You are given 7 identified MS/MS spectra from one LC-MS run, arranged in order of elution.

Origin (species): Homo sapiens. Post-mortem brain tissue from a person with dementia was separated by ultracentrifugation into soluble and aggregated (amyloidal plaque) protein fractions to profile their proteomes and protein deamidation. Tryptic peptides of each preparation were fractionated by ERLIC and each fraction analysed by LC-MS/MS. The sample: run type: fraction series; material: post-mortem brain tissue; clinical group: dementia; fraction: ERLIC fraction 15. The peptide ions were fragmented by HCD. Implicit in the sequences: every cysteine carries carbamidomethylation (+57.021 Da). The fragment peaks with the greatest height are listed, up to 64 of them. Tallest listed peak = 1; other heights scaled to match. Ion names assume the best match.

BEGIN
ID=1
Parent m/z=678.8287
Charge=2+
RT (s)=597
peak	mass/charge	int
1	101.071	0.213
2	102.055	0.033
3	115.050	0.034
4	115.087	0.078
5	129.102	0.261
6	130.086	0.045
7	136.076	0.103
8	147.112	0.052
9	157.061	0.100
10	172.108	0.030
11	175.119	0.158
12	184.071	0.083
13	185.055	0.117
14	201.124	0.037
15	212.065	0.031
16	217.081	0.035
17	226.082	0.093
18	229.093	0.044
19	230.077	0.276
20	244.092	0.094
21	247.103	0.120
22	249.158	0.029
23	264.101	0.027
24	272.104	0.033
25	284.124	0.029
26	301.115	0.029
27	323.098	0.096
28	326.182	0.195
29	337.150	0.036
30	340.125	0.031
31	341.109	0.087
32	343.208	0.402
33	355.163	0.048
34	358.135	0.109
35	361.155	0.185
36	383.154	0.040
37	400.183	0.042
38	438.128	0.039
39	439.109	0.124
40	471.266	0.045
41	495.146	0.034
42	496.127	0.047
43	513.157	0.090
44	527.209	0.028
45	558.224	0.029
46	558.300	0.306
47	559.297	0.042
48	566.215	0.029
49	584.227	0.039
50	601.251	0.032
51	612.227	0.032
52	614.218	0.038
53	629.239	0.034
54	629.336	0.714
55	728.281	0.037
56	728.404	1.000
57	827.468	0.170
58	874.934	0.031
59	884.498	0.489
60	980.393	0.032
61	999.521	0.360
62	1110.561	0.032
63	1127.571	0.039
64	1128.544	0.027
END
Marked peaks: 728.404 (y7), 629.336 (y6), 884.498 (y9), 343.208 (y3), 999.521 (y10), 558.300 (y5), 230.077 (b2), 101.071 (imm Q), 326.182 (y3-NH3), 827.468 (y8), 175.119 (y1), 358.135 (b3), 244.092 (int. N(+0.98)Q), 513.157 (b5-NH3), 341.109 (b3-NH3), 471.266 (y4), 400.183 (int. QDGV), 1127.571 (y11), 612.227 (b6-NH3), 1110.561 (y11-NH3), 212.065 (b2-H2O), 340.125 (b3-H2O), 301.115 (int. QDG)
Candidate: NN(+0.98)QDGVVASQPAR
Confidence in the match: highly likely
Could also be: NNQ(+0.98)DGVVASQPAR [less likely]; N(+0.98)NQDGVVASQPAR [less likely]
Protein: Synaptosomal-associated protein 25 (SNAP25, P60880) | Taxon: Homo sapiens

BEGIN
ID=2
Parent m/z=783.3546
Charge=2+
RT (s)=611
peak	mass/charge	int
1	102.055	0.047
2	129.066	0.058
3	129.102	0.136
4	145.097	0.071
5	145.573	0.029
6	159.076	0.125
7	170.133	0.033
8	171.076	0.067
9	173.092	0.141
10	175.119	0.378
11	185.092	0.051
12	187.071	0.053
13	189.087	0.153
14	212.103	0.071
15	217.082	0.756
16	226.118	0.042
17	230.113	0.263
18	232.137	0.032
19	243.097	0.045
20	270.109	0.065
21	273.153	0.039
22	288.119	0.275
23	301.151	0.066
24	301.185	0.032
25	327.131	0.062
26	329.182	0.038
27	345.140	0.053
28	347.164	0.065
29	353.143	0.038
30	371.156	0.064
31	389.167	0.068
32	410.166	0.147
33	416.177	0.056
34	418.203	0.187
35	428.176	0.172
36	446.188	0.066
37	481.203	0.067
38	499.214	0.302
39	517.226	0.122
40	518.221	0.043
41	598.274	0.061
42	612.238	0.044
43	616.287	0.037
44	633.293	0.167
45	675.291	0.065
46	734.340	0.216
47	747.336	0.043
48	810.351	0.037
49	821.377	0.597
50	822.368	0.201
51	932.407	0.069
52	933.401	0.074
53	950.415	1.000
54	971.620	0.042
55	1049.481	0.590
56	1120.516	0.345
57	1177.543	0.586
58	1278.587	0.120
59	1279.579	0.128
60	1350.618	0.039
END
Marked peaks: 950.415 (y9), 217.082 (b2), 821.377 (y8), 1049.481 (y10), 1177.543 (y12), 175.119 (y1), 1120.516 (y11), 499.214 (b6-H2O), 288.119 (b3), 230.113 (int. ATG), 734.340 (y7), 418.203 (y4), 428.176 (b5-H2O), 633.293 (y6), 189.087 (a2), 173.092 (int. AT), 1279.579 (y13 isotope), 159.076 (int. TG), 517.226 (b6), 1278.587 (y13), 933.401 (b10), 145.097 (int. AT-CO), 212.103 (int. ATG-H2O), 932.407 (y9-H2O), 389.167 (b4), 446.188 (b5), 301.151 (int. ATGA), 270.109 (b3-H2O), 347.164 (y3), 371.156 (b4-H2O), 598.274 (b7-H2O), 129.066 (int. GA), 187.071 (int. N(+0.98)A), 345.140 (int. N(+0.98)ATG), 102.055 (imm E), 329.182 (int. TGAV), 616.287 (b7)
Candidate: TN(+0.98)ATGAVESTSQAGDR
Confidence in the match: almost certain
Protein: Protein kinase C and casein kinase substrate in neurons protein 1 (PACSIN1, Q9BY11) | Taxon: Homo sapiens

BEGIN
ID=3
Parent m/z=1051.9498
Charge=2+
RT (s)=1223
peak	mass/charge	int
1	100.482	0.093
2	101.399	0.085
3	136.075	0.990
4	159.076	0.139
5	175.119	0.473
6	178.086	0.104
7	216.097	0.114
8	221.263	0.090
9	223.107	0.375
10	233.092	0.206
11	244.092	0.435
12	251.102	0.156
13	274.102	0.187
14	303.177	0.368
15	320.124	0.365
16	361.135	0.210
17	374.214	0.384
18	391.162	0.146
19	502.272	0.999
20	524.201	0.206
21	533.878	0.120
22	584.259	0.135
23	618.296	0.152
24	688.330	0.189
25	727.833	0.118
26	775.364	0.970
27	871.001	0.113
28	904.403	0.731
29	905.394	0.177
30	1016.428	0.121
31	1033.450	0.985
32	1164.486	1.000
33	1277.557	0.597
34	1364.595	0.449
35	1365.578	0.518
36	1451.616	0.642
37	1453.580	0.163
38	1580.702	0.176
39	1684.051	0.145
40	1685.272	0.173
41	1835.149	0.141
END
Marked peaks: 1164.486 (y10), 502.272 (y4), 136.075 (imm Y), 1033.450 (y9), 775.364 (y7), 904.403 (y8), 1451.616 (y13), 1277.557 (y11), 175.119 (y1), 1364.595 (y12), 244.092 (int. DQ), 374.214 (y3), 223.107 (a2), 303.177 (y2), 320.124 (b3-H2O), 361.135 (int. SSAD), 524.201 (b5), 233.092 (b2-H2O), 688.330 (y6), 274.102 (int. SAD), 251.102 (b2), 391.162 (b4-H2O), 159.076 (int. SA), 1016.428 (y9-NH3), 216.097 (int. QS)
Candidate: YSSADQSSLMEESADQAQR
Confidence in the match: almost certain
Protein: Dynamin-2 (DNM2, P50570) | Taxon: Homo sapiens

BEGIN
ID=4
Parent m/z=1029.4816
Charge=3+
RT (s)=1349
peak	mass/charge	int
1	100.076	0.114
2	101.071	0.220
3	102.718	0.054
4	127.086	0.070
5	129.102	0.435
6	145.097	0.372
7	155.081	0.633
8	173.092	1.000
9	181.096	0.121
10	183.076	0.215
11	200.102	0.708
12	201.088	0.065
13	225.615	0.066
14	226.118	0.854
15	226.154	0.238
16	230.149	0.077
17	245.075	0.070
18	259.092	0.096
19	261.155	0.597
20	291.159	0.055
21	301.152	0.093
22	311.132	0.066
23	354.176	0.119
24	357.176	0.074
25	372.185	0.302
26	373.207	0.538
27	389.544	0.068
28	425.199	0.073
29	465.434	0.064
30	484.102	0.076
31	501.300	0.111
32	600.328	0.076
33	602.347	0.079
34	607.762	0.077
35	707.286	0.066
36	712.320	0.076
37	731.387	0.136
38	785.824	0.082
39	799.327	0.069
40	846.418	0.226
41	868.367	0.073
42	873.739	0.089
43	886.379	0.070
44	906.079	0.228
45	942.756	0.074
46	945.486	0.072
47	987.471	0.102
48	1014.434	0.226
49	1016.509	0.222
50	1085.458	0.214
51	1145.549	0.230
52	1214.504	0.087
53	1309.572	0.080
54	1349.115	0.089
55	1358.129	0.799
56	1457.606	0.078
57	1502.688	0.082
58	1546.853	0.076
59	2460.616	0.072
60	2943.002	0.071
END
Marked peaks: 173.092 (b2), 226.118 (b3-H2O), 1358.129 (y25++), 200.102 (int. AQ), 155.081 (b2-H2O), 373.207 (y3), 145.097 (a2), 372.185 (b4), 226.154 (int. KP), 1145.549 (y10), 846.418 (y7), 1016.509 (y9), 101.071 (imm Q), 183.076 (int. AE-H2O), 731.387 (y6), 354.176 (b4-H2O), 501.300 (y4), 259.092 (int. EE), 301.152 (int. TAQ), 1349.115 (b26-NH3++), 1309.572 (y24++), 602.347 (y5), 230.149 (int. TK), 357.176 (int. ENI), 425.199 (int. PPTE), 945.486 (y8), 245.075 (int. DE), 201.088 (int. AE)
Candidate: ATAQPPTETGESSQAEENIEAVDETKPKE
Confidence in the match: highly likely
Protein: Neuromodulin (GAP43, P17677) | Taxon: Homo sapiens

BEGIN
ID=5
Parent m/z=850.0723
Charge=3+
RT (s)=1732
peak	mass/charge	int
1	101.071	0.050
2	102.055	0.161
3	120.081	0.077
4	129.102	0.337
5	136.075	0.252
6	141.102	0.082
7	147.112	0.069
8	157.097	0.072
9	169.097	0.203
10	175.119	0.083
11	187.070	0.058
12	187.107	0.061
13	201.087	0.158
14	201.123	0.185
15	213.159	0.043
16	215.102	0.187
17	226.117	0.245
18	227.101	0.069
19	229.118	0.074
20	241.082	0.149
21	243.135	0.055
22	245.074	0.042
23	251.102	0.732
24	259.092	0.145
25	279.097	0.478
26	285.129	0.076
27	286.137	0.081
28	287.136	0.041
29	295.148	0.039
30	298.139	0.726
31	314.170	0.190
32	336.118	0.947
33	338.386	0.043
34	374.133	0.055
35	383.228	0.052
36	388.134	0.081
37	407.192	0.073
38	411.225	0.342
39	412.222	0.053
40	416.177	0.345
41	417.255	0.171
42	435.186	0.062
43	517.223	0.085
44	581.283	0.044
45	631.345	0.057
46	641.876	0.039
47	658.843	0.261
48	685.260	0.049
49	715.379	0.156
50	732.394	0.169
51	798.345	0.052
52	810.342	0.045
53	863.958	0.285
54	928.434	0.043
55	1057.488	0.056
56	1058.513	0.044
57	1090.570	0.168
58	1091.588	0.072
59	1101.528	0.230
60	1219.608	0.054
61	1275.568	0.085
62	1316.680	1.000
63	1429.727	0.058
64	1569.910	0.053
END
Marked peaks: 1316.680 (y12), 336.118 (b3), 251.102 (a2), 298.139 (int. EPA), 279.097 (b2), 411.225 (int. PAEL), 129.102 (int. GV-CO), 863.958 (y16++), 658.843 (y12++), 136.075 (imm Y), 169.097 (int. PA), 314.170 (int. AEL), 215.102 (int. VD), 201.123 (int. SL), 417.255 (y3), 732.394 (y6), 1090.570 (y10), 102.055 (imm E), 201.087 (int. AE), 715.379 (y13++), 241.082 (int. EE-H2O), 259.092 (int. EE), 175.119 (y1), 141.102 (int. PA-CO), 286.137 (int. GVE), 388.134 (int. EEE), 229.118 (int. VE), 407.192 (a4), 157.097 (int. GV), 227.101 (int. EP), 435.186 (b4), 187.107 (int. VD-CO), 187.070 (int. EG), 631.345 (y5), 243.135 (int. EL), 1219.608 (y11)
Candidate: DYGVEEEPAELPEGTSLTVDNKR
Confidence in the match: almost certain
Protein: Transcriptional activator protein Pur-alpha (PURA, Q00577) | Taxon: Homo sapiens

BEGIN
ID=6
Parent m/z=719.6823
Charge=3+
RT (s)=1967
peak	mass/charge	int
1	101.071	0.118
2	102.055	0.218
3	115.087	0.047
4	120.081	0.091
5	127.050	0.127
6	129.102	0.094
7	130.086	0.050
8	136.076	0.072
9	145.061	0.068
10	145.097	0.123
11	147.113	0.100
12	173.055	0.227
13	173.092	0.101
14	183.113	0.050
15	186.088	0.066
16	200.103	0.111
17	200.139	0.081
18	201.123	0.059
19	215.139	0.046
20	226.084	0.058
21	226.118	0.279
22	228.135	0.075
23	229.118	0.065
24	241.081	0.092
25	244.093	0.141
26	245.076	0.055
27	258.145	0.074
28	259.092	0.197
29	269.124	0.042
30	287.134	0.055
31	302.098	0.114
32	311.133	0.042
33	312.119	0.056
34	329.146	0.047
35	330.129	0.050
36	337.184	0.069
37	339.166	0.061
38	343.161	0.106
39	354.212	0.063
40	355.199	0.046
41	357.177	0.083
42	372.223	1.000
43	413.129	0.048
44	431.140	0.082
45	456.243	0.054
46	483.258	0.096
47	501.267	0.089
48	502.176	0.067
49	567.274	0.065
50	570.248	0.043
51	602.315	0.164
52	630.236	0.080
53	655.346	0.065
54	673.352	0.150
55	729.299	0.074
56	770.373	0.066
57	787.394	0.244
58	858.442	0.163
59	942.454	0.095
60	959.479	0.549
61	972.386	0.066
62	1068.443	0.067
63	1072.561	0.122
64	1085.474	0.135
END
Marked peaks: 372.223 (y3), 959.479 (y9), 226.118 (int. PQ), 787.394 (y7), 173.055 (b2), 102.055 (imm E), 259.092 (int. EE), 602.315 (y5), 673.352 (y6), 244.093 (int. EN), 1085.474 (b10), 145.097 (int. TA-CO), 1072.561 (y10), 101.071 (imm Q), 302.098 (b3), 200.103 (int. AQ), 343.161 (int. VEN), 173.092 (int. TA), 147.113 (y1), 483.258 (y4-H2O), 942.454 (y9-NH3), 129.102 (y1-H2O), 241.081 (int. EE-H2O), 501.267 (y4), 357.177 (int. QVE), 431.140 (b4), 200.139 (int. QV-CO), 630.236 (b6), 228.135 (int. QV), 729.299 (b7), 258.145 (y2-NH3), 145.061 (a2), 502.176 (b5), 1068.443 (b10-NH3), 186.088 (int. AN), 972.386 (b9), 770.373 (y7-NH3), 229.118 (int. VE), 655.346 (y6-H2O), 354.212 (y3-H2O), 339.166 (int. QVE-H2O), 201.123 (int. VE-CO), 226.084 (int. EN-H2O), 312.119 (int. EEA-H2O), 245.076 (int. DE), 287.134 (int. TAN), 456.243 (int. VENL), 130.086 (y1-NH3), 330.129 (int. EEA), 413.129 (b4-H2O), 329.146 (int. EAQ), 355.199 (y3-NH3), 215.139 (int. IT), 269.124 (int. TAN-H2O), 311.133 (int. EAQ-H2O)
Candidate: GDEEAQVENLITANATEPQK
Confidence in the match: almost certain
Protein: FXYD domain-containing ion transport regulator 6 (FXYD6, Q9H0Q3) | Taxon: Homo sapiens

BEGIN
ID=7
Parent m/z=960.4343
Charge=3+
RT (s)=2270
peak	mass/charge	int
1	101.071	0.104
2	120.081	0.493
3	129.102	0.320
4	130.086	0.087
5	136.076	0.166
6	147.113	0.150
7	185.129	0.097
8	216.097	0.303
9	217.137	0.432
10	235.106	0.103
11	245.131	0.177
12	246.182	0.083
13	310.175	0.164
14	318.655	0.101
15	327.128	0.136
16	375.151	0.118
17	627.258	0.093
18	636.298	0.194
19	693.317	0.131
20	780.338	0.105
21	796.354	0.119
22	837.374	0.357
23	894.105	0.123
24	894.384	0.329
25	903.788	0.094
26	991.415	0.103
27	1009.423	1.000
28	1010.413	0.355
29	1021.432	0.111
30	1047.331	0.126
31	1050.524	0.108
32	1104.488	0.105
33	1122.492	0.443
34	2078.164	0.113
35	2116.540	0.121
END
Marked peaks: 1009.423 (y11), 120.081 (imm F), 1122.492 (y12), 217.137 (a2), 837.374 (y9), 894.384 (y10), 129.102 (y1-H2O), 216.097 (int. SQ), 636.298 (y6), 245.131 (b2), 136.076 (imm Y), 310.175 (y2), 147.113 (y1), 327.128 (int. PGGD), 693.317 (y7), 375.151 (int. SSAE), 1021.432 (b10), 1104.488 (y12-H2O), 780.338 (y8), 101.071 (imm Q), 235.106 (int. FS), 991.415 (y11-H2O), 318.655 (y6++), 130.086 (y1-NH3)
Candidate: MLSSAESSLDFSQSSSLLN(+0.98)GGSGPGGDYK
Confidence in the match: highly likely
Protein: Neurofilament medium polypeptide (NEFM, P07197) | Taxon: Homo sapiens